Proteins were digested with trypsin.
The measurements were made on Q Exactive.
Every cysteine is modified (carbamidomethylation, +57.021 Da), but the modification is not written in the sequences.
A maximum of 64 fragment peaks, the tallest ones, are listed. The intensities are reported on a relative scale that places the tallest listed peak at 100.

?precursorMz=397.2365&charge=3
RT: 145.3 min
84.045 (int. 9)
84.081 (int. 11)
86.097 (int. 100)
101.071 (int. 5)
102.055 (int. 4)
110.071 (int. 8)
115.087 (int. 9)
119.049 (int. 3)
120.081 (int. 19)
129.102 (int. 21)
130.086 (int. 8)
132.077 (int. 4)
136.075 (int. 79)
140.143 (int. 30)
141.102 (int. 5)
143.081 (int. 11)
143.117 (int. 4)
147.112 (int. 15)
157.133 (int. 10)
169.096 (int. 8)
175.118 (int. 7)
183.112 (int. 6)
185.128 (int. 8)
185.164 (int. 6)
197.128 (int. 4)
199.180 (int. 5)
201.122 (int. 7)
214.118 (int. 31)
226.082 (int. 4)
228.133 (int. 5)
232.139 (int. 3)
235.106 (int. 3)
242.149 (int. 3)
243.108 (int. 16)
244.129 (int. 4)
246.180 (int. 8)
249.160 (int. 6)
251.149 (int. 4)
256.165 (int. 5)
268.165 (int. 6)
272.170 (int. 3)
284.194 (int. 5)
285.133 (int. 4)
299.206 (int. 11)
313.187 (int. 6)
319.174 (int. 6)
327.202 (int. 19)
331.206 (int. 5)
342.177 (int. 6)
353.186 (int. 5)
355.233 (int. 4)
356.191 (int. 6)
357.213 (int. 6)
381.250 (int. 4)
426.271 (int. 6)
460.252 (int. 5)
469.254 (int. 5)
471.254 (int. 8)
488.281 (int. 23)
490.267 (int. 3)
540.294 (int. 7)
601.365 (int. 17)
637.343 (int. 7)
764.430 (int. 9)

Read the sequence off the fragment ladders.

Precursor at m/z 397.2365 and 3+, hence neutral mass 1188.688 Da.

Starting from water plus a proton (19.018), the y series reads from the C-terminus:
y1 147.112: +128.094 = K
y2 246.180: +99.068 = V
y4 488.281: +242.101 = a gap that may be N + Q (this step gives no order)
y5 601.365: +113.084 = L/I
y6 764.430: +163.065 = Y
Taking the last y ion from MH+ leaves 425.26 = a gap (residues unknown)

Stepping through the b ions from the N-terminus, beginning from a proton (1.007):
b2 143.081: +142.074 = tentatively A + A
b3 214.118: +71.037 = A
b4 327.202: +113.084 = L/I
b5 426.271: +99.069 = V

The steps fix [142.074 Da]ALVYL[242.101 Da]VK, where a mass stands for residues that they leave open. Leu and Ile weigh the same, so both are written L.

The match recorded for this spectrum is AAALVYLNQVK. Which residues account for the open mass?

- AA: calculated 142.074, observed 142.074
- NQ: calculated 242.102, observed 242.101
Whole peptide: calculated 1188.687 Da, measured 1188.688.

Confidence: very strong, 99%
Fragment ions:
84.045 immonium Q-NH3
84.081 immonium K-NH3
86.097 immonium L/I
101.071 immonium Q
115.087 a2+
129.102 y1-H2O+
130.086 y1-NH3+
136.075 immonium Y
143.081 b2+
147.112 y1+
157.133 internal AL-CO
185.128 internal AL
214.118 b3+
228.133 internal LN
243.108 internal NQ
246.180 y2+
256.165 internal AAL
284.194 internal ALV
299.206 a4+
327.202 b4+
342.177 internal NQV
355.233 internal AALV
356.191 internal LNQ
357.213 y3-NH3+
426.271 b5+
471.254 y4-NH3+
488.281 y4+
490.267 internal VYLN
601.365 y5+
764.430 y6+